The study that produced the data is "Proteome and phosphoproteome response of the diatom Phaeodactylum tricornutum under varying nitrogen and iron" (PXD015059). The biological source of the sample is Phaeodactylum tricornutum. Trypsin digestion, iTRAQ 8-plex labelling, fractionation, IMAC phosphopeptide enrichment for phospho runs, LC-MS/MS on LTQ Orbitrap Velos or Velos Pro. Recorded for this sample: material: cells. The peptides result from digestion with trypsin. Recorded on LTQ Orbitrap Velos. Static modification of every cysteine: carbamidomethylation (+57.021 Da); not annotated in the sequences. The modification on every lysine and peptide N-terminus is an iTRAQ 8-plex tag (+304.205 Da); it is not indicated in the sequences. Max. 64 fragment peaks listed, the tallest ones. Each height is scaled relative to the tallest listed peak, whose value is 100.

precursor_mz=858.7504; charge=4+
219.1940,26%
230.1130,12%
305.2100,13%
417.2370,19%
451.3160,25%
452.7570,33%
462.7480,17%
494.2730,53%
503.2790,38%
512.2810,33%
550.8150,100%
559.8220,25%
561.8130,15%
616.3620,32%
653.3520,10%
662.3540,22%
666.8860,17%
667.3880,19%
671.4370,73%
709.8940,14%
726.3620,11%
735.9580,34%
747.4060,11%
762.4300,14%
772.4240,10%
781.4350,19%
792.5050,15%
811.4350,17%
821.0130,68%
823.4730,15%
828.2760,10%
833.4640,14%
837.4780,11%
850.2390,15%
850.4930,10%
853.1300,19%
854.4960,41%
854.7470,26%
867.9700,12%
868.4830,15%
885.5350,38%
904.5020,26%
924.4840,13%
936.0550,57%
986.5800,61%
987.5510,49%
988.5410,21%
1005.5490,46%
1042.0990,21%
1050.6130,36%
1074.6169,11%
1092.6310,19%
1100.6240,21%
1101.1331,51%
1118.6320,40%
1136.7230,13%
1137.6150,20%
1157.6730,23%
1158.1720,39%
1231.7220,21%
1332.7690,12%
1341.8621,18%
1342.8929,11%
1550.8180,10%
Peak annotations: [(230.11, "internal-TQ"), (305.21, "cleaved tag"), (451.32, "y1"), (671.44, "y6^2"), (735.96, "y7^2"), (762.43, "b5"), (792.51, "y8^2"), (821.01, "y9^2"), (833.46, "b6"), (854.50, "p-NH3^4"), (854.75, "p-NH3^4 isotope"), (885.54, "y10^2"), (904.50, "b7"), (936.06, "y11^2"), (986.58, "y12^2"), (1005.55, "b8"), (1042.10, "y13-NH3^2"), (1050.61, "y13^2"), (1092.63, "y14-NH3^2"), (1100.62, "b9-H2O"), (1101.13, "y14^2"), (1118.63, "b9"), (1157.67, "y15^2"), (1158.17, "y15^2 isotope"), (1231.72, "b10"), (1332.77, "b11"), (1341.86, "y6")]
Top hit: DIGTAAATILTQTTEGLQ[Deamidated]PFLTKK
Estimated confidence: 99%
Alternatives: -
PTMs: deamidation on Q18
Formula: C133[13C]21H259N36[15N]3O47
Theoretical neutral mass: 3430.9691 Da
Error: +1.0 ppm
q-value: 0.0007
Taxon: Phaeodactylum tricornutum
Observed mass: 3430.972 Da
Stretches of unproven order: D1-A5, P19-K23